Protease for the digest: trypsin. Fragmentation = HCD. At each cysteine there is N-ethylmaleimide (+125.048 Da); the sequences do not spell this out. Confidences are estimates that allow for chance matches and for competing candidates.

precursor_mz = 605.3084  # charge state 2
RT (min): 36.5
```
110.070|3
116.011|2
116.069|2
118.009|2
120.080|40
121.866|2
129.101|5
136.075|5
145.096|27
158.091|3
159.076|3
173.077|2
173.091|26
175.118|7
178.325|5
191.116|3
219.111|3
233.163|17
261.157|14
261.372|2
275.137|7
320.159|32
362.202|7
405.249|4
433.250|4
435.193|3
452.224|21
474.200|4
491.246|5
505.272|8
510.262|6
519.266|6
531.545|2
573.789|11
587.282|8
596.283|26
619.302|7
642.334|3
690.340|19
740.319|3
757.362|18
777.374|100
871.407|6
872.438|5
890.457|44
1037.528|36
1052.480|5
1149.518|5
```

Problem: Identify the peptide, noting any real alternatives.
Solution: TAFLSAQETNK
Reliability: 0.99

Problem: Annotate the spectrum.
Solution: y2 261.16, y3 362.20, y4 491.25, y5 619.30, y6 690.34, y7 777.37, y8 890.46, y9 1037.53, y9²⁺ 519.27, b2 173.09, b3 320.16, b4 433.25, y1-H2O 129.10, y8-H2O 872.44, y9-H2O²⁺ 510.26, a2 145.10, a4 405.25, SA internal 159.08, AF-CO internal 191.12, AF internal 219.11, immonium F 120.08
Probable co-eluting peptide: RGEWIDNYR (2+, m/z 604.79): y1 175.12, y3 452.22, b5 642.33, b6 757.36, b7 871.41, y8 1052.48